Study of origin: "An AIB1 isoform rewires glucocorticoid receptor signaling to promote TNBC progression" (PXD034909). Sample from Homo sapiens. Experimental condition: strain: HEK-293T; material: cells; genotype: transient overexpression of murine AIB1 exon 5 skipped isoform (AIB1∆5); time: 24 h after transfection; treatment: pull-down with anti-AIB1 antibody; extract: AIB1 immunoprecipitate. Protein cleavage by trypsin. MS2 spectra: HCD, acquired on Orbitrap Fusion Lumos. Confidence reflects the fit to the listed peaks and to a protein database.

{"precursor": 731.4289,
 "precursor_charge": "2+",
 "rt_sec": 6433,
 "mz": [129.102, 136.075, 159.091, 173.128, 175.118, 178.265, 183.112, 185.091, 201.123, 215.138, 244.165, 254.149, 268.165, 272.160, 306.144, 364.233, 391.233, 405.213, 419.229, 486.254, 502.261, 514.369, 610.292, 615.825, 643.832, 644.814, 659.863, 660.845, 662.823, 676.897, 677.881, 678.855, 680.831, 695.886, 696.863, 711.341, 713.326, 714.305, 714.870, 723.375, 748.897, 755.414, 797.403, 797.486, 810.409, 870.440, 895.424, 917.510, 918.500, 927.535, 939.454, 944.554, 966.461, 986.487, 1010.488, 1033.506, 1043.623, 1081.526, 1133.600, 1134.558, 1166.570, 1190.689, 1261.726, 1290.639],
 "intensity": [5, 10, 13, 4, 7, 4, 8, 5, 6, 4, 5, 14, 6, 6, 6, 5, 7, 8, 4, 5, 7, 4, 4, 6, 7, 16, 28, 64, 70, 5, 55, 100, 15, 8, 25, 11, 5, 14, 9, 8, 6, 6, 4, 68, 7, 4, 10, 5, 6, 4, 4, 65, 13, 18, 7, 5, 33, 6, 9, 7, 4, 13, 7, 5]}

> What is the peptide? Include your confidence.
1) LSAFVFPGELLLR (99%)

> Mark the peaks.
ion	m/z
y7	797.49
y8	944.55
y9	1043.62
b3-H2O	254.15
y10	1190.69
b2-H2O	183.11
internal-SAFV	405.21
y11	1261.73
y1	175.12
a4	391.23
b2	201.12
internal-SAF	306.14
b3	272.16
a3	244.17
a2	173.13
y4	514.37
b4	419.23
y8-NH3	927.54

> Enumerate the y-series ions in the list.
y1, y4, y7, y8, y9, y10 and y11.

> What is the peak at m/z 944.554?
The annotation at m/z 944.554 is y8, which stands for the last 8 residues (FPGELLLR), charge 1+.

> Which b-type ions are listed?
b2, b3 and b4.

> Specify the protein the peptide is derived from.
Neutral amino acid transporter B(0) (SLC1A5, Q15758), residues 86 to 98.